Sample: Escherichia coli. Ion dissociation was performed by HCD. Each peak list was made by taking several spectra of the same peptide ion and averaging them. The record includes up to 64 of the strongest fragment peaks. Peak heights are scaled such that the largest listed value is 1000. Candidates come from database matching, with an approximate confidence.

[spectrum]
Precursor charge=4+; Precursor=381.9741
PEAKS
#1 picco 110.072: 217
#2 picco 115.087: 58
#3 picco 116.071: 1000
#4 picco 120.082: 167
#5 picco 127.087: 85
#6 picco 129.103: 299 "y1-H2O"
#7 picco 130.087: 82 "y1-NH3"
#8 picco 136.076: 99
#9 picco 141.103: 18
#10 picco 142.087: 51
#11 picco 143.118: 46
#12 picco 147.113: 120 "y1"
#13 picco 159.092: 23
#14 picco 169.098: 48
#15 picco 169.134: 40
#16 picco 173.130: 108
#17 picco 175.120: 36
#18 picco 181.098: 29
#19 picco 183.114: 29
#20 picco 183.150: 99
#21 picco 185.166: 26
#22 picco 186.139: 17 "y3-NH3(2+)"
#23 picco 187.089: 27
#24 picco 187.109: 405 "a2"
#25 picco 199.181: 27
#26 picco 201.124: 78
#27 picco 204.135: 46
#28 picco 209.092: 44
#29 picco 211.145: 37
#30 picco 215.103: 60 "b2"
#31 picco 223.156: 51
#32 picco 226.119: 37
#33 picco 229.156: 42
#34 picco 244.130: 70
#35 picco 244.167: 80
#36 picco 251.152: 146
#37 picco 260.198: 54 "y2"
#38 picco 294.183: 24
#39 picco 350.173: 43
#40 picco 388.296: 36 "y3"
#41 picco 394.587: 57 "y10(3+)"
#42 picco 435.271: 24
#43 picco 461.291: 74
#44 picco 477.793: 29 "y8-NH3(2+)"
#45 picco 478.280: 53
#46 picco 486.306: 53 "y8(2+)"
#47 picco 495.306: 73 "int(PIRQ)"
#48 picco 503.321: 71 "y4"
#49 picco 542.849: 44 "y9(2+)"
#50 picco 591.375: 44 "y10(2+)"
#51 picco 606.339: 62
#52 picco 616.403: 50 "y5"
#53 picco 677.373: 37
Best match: DVEPIRQALDKLK 99%
Molecular formula: C67H117N19O21; Protein: Dual-action ribosomal maturation protein DarP (darP, P0A8X0)